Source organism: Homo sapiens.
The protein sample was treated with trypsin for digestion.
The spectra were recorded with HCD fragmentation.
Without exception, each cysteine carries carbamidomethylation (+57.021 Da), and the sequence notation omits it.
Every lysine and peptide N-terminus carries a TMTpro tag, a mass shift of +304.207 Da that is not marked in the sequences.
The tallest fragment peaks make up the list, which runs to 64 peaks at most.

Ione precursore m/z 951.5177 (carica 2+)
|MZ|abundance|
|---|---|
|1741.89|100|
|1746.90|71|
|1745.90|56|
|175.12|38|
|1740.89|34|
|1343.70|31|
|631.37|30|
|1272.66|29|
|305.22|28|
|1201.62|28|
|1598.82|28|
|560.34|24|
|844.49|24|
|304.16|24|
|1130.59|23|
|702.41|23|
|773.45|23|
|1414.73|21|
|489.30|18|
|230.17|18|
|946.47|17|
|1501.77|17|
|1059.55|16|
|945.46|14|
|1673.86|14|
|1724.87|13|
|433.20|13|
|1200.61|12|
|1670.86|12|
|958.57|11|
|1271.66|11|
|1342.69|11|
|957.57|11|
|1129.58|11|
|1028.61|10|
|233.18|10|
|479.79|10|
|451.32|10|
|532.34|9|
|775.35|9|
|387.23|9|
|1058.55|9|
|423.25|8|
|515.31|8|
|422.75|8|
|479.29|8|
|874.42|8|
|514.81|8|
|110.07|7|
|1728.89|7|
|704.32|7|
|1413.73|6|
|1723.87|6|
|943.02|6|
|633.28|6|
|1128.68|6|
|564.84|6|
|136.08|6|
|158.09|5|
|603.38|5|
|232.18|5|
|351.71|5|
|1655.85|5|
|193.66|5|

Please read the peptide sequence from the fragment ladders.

Precursor m/z = 951.5177, charge = 2+, neutral mass = 1901.021 Da.

For the y series, read from the C-terminus and start from water plus a proton (19.018):
y1 175.12: +156.10 = R
y2 304.16: +129.04 = E
y3 433.20: +129.04 = E
y5 633.28: +200.08 = a gap, perhaps A + E
y6 704.32: +71.04 = A
y7 775.35: +71.03 = A
y8 874.42: +99.07 = V
y9 945.46: +71.04 = A
y10 1058.55: +113.09 = L/I
y11 1129.58: +71.03 = A
y12 1200.61: +71.03 = A
y13 1271.66: +71.05 = A
y14 1342.69: +71.03 = A
y15 1413.73: +71.04 = A
Intact peptide (MH+) less the final y ion: 488.30 = a gap, perhaps P + S, after taking off the terminal +304.21

b series read N-terminus first; origin at a proton (1.007):
b2 489.30: +488.29 = a gap, perhaps P + S, after taking off the terminal +304.21
b3 560.34: +71.04 = A
b4 631.37: +71.03 = A
b5 702.41: +71.04 = A
b6 773.45: +71.04 = A
b7 844.49: +71.04 = A
b8 957.57: +113.08 = L/I
b9 1028.61: +71.04 = A

The steps fix [488.29 Da]AAAAALAVAA[200.08 Da]EER, where a mass stands for residues that they leave open. L is written for L/I.

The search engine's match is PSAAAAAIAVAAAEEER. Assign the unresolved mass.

Gap 488.29 -> [TMTpro]-PS (488.292)
Gap 200.08 -> AE (200.080)
Whole peptide: calculated 1901.018 Da, measured 1901.021.

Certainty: 99%
Marked peaks: y1-17 = 158.09; y1 = 175.12; y2 = 304.16; intact tag = 305.22; y3 = 433.20; b2 = 489.30; a3 = 532.34; b3 = 560.34; a4 = 603.38; b4 = 631.37; y5 = 633.28; b5 = 702.41; y6 = 704.32; b6 = 773.45; y7 = 775.35; b7 = 844.49; y8 = 874.42; y9 = 945.46; b8 = 957.57; b8 iso1 = 958.57; b9 = 1028.61; y10 = 1058.55; y11 = 1129.58; y12 = 1200.61; y13 = 1271.66; y14 = 1342.69; y15 = 1413.73